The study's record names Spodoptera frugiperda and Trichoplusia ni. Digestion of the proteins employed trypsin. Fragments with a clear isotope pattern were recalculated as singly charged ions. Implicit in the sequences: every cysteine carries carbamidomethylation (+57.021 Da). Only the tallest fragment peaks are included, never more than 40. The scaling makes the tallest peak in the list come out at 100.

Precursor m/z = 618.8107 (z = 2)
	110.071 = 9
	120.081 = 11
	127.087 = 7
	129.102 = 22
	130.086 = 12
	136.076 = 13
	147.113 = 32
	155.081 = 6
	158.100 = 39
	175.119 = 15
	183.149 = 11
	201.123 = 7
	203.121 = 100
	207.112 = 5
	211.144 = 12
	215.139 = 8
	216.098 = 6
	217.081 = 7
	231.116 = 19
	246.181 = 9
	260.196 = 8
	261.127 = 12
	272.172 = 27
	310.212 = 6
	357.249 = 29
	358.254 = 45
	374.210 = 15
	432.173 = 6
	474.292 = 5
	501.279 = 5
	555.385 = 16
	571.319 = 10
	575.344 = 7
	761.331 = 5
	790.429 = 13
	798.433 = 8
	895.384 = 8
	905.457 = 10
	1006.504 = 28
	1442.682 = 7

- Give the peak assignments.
  147.113 is y1 | 246.181 is y2 | 474.292 is y4 | 575.344 is y5 | 790.429 is y7 | 905.457 is y8 | 1006.504 is y9 | 231.116 is b2 | 129.102 is y1-H2O | 130.086 is y1-NH3 | 203.121 is a2 | 432.173 is internal-TDSQ

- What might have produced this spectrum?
  MVTDSQTDLVK 0.99

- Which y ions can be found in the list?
  y1, y2, y4, y5, y7, y8 and y9.

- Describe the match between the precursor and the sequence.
  That is an error of +0.1 ppm, since the calculated m/z is 618.8107.

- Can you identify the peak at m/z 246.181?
  The peak at m/z 246.181 comes from y2, that is, the last 2 residues (VK), charge 1+.

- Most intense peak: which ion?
  That peak, m/z 203.121, is a2: the first 2 residues (MV), charge 1+, minus CO.